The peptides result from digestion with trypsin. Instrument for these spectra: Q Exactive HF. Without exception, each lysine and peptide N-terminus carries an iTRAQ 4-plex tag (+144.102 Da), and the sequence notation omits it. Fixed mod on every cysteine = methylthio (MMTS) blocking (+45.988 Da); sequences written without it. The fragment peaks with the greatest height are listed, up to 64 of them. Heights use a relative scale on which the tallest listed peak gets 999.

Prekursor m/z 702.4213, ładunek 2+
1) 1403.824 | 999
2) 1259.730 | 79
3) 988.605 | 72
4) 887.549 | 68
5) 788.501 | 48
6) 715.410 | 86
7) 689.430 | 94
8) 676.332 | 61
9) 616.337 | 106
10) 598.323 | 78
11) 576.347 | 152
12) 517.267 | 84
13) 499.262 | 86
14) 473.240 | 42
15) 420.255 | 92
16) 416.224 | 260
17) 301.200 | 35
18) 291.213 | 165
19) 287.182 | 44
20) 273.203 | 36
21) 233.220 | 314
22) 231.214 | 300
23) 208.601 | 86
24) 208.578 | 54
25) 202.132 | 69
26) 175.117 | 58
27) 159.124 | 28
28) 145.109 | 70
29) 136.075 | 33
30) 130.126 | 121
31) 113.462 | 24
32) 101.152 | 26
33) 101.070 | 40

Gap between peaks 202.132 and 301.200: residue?
Gap 99.068: valine (V), residue mass 99.068.

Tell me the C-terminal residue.
It is lysine (K).

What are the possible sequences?
GVDTVVLGVEK
Certainty: near certain

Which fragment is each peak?
1403.824 is parent, 416.224 is b3, 291.213 is y1, 576.347 is y4, 616.337 is b5, 689.430 is y5, 420.255 is y2, 715.410 is b6, 499.262 is b4-H2O, 517.267 is b4, 598.323 is b5-H2O, 988.605 is y8, 145.109 is tag ion, 202.132 is b1, 788.501 is y6, 273.203 is a2, 301.200 is b2

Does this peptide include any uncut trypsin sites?
None were missed.

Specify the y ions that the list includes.
y1, y2, y4, y5, y6 and y8.

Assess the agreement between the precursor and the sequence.
Error +0.4 ppm vs. calculated m/z 702.4210.

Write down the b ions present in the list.
b1, b2, b3, b4, b5 and b6.